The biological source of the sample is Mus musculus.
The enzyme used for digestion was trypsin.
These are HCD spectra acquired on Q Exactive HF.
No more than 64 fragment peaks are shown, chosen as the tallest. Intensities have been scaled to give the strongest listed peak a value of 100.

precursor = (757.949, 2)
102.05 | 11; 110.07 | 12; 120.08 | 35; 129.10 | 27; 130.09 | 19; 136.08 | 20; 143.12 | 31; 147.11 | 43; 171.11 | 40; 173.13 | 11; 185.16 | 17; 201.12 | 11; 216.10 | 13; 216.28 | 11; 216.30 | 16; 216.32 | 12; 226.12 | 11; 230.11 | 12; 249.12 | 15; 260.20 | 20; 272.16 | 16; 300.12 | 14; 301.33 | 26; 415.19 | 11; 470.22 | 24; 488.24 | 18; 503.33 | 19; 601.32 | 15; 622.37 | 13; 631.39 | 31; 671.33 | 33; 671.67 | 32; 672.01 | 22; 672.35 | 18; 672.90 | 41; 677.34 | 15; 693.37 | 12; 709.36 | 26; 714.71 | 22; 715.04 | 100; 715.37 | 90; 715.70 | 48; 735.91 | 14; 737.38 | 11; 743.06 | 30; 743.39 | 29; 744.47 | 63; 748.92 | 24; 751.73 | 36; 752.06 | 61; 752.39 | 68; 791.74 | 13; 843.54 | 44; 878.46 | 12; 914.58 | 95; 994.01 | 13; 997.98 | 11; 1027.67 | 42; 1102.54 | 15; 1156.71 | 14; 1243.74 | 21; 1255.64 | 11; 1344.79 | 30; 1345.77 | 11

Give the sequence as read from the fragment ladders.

The neutral mass calculated from the precursor m/z 757.949 and charge 2+ is 1513.883 Da.

y ions, from the C-terminus, starting at water plus a proton (19.018):
y1 147.11: +128.09 = K
y2 260.20: +113.09 = L/I
y4 503.33: +243.13 = tentatively D + K, or R + S, order unknown
y5 631.39: +128.06 = Q
y6 744.47: +113.08 = L/I
y7 843.54: +99.07 = V
y8 914.58: +71.04 = A
y9 1027.67: +113.09 = L/I
y10 1156.71: +129.04 = E
y11 1243.74: +87.03 = S
y12 1344.79: +101.05 = T
Remainder from the last y ion to MH+: 170.10 = tentatively A + V, or G + L/I, order unknown

In the b series, reading runs from the N-terminus and begins at a proton (1.007):
b2 171.11: +170.10 = tentatively A + V, or G + L/I, order unknown
b3 272.16: +101.05 = T
b5 488.24: +216.08 = tentatively C + L/I, or D + T, or E + S, order unknown
b6 601.32: +113.08 = L/I
b7 672.35: +71.03 = A

So far the sequence reads (170.10 Da)TSELAVLQ(243.13 Da)LK, with masses in place of the unread parts. Read L as L or I.

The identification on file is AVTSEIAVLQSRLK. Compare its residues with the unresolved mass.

AV accounts for the 170.10 gap (calc. 170.106).
SR accounts for the 243.13 gap (calc. 243.133).
Peptide mass: 1513.883 Da (calculated).

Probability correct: 99%
Ion assignments: 147.11: y1+ | 260.20: y2+ | 503.33: y4+ | 631.39: y5+ | 744.47: y6+ | 843.54: y7+ | 914.58: y8+ | 1027.67: y9+ | 1156.71: y10+ | 1243.74: y11+ | 622.37: y11++ | 1344.79: y12+ | 672.90: y12++ | 171.11: b2+ | 272.16: b3+ | 488.24: b5+ | 601.32: b6+ | 672.35: b7+ | 129.10: y1-H2O+ | 130.09: y1-NH3+ | 470.22: b5-H2O+ | 143.12: a2+ | 102.05: Imm-E